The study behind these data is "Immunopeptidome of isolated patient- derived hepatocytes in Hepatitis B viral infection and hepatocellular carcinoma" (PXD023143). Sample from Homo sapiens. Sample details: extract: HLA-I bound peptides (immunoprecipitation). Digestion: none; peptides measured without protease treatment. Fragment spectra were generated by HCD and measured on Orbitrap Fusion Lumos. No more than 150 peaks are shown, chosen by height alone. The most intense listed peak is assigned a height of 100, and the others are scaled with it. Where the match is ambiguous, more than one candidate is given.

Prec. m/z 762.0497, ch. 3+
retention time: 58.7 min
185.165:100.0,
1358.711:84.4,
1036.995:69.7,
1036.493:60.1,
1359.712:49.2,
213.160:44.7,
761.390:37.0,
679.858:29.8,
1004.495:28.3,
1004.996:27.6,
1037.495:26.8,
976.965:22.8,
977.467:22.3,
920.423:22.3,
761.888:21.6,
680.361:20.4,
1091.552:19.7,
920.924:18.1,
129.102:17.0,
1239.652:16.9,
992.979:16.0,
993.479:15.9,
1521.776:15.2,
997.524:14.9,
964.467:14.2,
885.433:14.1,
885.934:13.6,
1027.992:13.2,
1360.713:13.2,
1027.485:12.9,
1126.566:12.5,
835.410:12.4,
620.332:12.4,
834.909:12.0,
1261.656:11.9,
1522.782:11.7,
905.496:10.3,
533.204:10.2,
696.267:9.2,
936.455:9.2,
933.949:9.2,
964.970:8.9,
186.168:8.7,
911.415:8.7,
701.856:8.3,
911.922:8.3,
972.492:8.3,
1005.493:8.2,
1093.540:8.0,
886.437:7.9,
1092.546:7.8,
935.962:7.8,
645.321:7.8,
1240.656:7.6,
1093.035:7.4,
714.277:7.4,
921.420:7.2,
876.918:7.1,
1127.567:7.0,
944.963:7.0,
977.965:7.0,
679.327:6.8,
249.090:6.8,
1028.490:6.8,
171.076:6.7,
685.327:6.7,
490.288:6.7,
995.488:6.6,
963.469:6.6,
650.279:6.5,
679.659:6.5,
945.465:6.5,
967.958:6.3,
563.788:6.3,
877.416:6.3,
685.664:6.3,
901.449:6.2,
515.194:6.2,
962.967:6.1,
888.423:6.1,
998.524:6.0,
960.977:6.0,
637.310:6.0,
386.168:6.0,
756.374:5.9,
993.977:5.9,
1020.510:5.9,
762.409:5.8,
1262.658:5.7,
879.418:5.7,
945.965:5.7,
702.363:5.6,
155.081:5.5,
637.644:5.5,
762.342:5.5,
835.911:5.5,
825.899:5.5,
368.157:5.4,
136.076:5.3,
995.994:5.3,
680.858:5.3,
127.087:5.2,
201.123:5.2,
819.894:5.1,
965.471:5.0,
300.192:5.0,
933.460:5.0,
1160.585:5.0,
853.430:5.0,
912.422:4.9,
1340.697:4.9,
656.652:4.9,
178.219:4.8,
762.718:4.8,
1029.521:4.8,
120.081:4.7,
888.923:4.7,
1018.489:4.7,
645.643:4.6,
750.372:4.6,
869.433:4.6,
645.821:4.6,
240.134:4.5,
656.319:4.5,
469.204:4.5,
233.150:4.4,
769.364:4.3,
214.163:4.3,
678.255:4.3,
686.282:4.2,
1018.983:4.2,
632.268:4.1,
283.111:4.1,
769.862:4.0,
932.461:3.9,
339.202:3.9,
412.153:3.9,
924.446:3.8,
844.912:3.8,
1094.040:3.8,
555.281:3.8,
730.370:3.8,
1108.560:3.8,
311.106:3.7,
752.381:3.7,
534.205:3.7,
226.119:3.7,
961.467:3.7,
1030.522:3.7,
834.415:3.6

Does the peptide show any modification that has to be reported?
Yes, record oxidation on M8.

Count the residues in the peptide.
Length: 21 residues.

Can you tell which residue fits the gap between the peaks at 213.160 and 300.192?
Gap: 87.032 | Match: serine (S) | Residue mass: 87.032

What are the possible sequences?
  VLSGGTTM(ox)YPGIADRMQKEIT (confidence 0.99)

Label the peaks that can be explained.
y2 at 233.15; y4 at 490.29; y7 at 905.50; y8 at 1020.51; y9 at 1091.55; y11 at 1261.66; y12 at 1358.71; y12^2 at 679.86; y13 at 1521.78; y14^2 at 834.91; y15^2 at 885.43; y16^2 at 935.96; y17^2 at 964.47; y18^2 at 992.98; y19^2 at 1036.49; y20^2 at 1093.04; b2 at 213.16; b3 at 300.19; y12-18 at 1340.70; y13-18^2 at 752.38; y14-18^2 at 825.90; y15-64^2 at 853.43; y15-17^2 at 876.92; y18-64^2 at 960.98; y19-64^2 at 1004.50; y19-18^2 at 1027.49; b4-18 at 339.20; a2 at 185.17; p-17^3 at 756.37; internal-PG-28 at 127.09; internal-PG at 155.08; internal-LS at 201.12; internal-TM(ox) at 249.09; internal-M(ox)Y-28 at 283.11; internal-M(ox)Y at 311.11; internal-TM(ox)Y at 412.15; imm. Y at 136.08; a2+i at 186.17; b2+i at 214.16; y12^2+i at 680.36; y12^2+2i at 680.86; y14^2+i at 835.41; y14^2+2i at 835.91; y15-17^2+i at 877.42; y15^2+i at 885.93; y15^2+2i at 886.44; y17^2+i at 964.97; y17^2+2i at 965.47; y18^2+i at 993.48; y18^2+2i at 993.98; y19-64^2+i at 1005.00; y19-64^2+2i at 1005.49; y19-18^2+i at 1027.99; y19-18^2+2i at 1028.49; y19^2+i at 1037.00; y19^2+2i at 1037.50; y9+i at 1092.55; y20^2+i at 1093.54; y20^2+2i at 1094.04; y11+i at 1262.66; y12+i at 1359.71; y12+2i at 1360.71; y13+i at 1522.78

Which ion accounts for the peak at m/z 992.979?
m/z 992.979 is identified as y18^2, representing the last 18 residues (GGTTMYPGIADRMQKEIT), charge 2+.

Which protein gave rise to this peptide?
Actin, cytoplasmic 2 (ACTG1, P63261), residues 298 to 318; the same sequence is also encoded elsewhere (other genes: 4).